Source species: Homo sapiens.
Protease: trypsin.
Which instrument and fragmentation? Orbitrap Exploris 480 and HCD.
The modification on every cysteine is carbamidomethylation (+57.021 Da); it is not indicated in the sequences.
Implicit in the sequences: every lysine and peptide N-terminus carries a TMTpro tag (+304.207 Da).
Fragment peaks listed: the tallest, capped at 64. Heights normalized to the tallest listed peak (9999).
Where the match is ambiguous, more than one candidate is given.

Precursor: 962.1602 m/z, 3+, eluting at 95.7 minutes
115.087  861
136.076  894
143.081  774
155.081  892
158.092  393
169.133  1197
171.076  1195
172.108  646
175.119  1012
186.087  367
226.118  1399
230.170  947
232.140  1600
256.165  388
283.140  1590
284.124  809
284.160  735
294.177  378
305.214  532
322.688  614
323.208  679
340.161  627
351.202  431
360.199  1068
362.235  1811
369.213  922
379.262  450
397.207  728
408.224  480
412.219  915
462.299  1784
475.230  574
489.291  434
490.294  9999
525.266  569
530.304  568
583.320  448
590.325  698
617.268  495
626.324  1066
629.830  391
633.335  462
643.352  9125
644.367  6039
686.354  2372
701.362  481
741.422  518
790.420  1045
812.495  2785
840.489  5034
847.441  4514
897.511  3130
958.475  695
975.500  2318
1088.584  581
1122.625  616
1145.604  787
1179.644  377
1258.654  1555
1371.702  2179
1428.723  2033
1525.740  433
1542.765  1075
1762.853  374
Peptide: GQPGPVGPQGYNGP[Oxidation]P[Oxidation]GLQGFP[Oxidation]GLQGR
Estimated confidence: 90%
Mods: oxidation on P14, oxidation on P15 and oxidation on P21; Formula: C121[13C]7H195N35[15N]2O39; Share of listed intensity explained: 89%; Bond coverage: 22 of 25; From protein: Collagen alpha-2(IV) chain (COL4A2, P08572); Residues: 61-86; Neutral mass: 2883.459 Da; Residues the ladder does not order: P3-G4, P8-Q9, G22-L23
Labelled peaks:
115.087  861 none
136.076  894 Y immonium
143.081  774 int GP[Oxidation]-CO
155.081  892 int PG
158.092  393 y1-NH3+
169.133  1197 none
171.076  1195 int GP[Oxidation]
172.108  646 none
175.119  1012 y1+
186.087  367 int QG
226.118  1399 int QP
230.170  947 none
232.140  1600 y2+
256.165  388 none
283.140  1590 int QPG
284.124  809 int GP[Oxidation]P[Oxidation]
284.160  735 int P[Oxidation]GL
294.177  378 none
305.214  532 whole tag
322.688  614 none
323.208  679 none
340.161  627 int GPQG
351.202  431 int PGPV
360.199  1068 y3+
362.235  1811 b1+
369.213  922 none
379.262  450 none
397.207  728 int P[Oxidation]P[Oxidation]GL
408.224  480 int PGPVG
412.219  915 int P[Oxidation]GLQ
462.299  1784 a2+
475.230  574 none
489.291  434 none
490.294  9999 b2+
525.266  569 int P[Oxidation]P[Oxidation]GLQ
530.304  568 y5+
583.320  448 none
590.325  698 none
617.268  495 int PQGYNG
626.324  1066 y6-NH3+
629.830  391 y12++
633.335  462 none
643.352  9125 y6+
644.367  6039 b4+
686.354  2372 y13++
701.362  481 none
741.422  518 b5+
790.420  1045 y7+
812.495  2785 a6+
840.489  5034 b6+
847.441  4514 y8+
897.511  3130 b7+
958.475  695 y9-NH3+
975.500  2318 y9+
1088.584  581 y10+
1122.625  616 b9+
1145.604  787 y11+
1179.644  377 b10+
1258.654  1555 y12+
1371.702  2179 y13+
1428.723  2033 y14+
1525.740  433 y15-NH3+
1542.765  1075 y15+
1762.853  374 y17+